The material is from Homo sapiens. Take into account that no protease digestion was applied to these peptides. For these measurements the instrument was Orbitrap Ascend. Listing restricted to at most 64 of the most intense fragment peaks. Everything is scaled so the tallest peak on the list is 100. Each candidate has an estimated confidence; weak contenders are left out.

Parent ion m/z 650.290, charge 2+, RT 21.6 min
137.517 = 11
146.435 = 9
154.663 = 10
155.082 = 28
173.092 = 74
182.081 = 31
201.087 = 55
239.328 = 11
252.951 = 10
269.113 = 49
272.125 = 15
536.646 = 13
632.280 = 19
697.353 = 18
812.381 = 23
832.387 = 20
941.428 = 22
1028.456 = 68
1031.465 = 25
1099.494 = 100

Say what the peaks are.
[(173.09, "a(2)"), (182.08, "y(1)"), (201.09, "b(2)"), (269.11, "y(2)"), (272.13, "b(3)"), (697.35, "y(6)"), (812.38, "y(7)"), (941.43, "y(8)"), (1028.46, "y(9)"), (1031.47, "b(10)"), (1099.49, "y(10)")]

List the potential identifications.
AEASEDTKAQSY
Assignment confidence: high, 99%